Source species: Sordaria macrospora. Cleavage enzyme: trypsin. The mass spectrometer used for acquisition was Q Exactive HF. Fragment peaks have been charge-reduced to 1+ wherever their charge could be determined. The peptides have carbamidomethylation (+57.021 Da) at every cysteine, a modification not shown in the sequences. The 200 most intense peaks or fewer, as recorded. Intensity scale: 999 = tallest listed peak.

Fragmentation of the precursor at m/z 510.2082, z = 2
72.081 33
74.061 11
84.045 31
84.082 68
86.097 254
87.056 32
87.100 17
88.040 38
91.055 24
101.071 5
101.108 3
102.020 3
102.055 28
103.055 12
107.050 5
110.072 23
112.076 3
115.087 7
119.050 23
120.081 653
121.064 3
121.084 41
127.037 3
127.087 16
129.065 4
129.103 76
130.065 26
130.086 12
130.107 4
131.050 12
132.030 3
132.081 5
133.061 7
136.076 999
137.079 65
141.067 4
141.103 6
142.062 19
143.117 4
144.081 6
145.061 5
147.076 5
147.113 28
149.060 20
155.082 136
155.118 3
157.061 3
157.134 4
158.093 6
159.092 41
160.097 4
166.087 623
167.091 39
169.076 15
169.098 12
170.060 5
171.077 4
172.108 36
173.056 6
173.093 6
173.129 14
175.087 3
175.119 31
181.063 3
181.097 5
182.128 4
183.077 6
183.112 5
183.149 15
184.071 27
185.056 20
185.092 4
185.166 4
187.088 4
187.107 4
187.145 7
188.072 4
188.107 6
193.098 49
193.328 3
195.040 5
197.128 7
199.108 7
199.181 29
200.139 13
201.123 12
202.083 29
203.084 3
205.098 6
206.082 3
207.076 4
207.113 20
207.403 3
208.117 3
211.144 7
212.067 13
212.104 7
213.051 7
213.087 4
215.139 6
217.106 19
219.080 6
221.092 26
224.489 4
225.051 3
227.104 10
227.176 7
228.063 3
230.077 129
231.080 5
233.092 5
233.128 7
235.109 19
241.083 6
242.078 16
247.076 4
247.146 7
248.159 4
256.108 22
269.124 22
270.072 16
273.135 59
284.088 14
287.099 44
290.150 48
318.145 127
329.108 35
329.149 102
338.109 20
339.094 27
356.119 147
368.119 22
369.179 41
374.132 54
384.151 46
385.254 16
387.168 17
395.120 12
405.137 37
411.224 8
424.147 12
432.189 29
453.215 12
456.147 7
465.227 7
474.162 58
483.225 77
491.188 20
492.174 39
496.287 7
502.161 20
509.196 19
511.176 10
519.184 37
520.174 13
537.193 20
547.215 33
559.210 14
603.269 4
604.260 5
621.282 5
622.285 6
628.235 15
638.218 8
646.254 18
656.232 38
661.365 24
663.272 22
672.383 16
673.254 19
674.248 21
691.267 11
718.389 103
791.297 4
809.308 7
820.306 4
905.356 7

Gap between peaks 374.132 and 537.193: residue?
The observed gap, 163.061, agrees with the residue mass of tyrosine (Y), 163.063.

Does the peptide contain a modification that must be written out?
Modifications to report: none.

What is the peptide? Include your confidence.
NDGSYPGYF
ID confidence: high, 99%

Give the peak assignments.
87.06: a1
88.04: Imm-D
120.08: Imm-F
121.08: Imm-F 13C
127.09: internal PG-CO
136.08: Imm-Y
137.08: Imm-Y 13C
145.06: internal GS
155.08: internal PG
166.09: y1
167.09: y1 13C
173.06: internal DG
193.10: internal GY-CO
202.08: a2
203.08: a2 13C
212.07: b2-H2O
213.05: b2-NH3
221.09: internal GY
230.08: b2
231.08: b2 13C
270.07: b3-NH3
287.10: b3
318.15: internal YPG
329.15: y2
356.12: b4-H2O
374.13: b4
483.23: y4
509.20: a5
519.18: b5-H2O
537.19: b5
663.27: a7
673.25: b7-H2O
674.25: b7-NH3
691.27: b7

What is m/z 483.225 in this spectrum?
You are looking at y4 at m/z 483.225, which corresponds to the last 4 residues (PGYF), charge 1+.

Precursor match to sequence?
The calculated m/z equals 510.2089; accordingly, the error equals -1.4 ppm.

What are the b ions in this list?
b2, b3, b4, b5 and b7.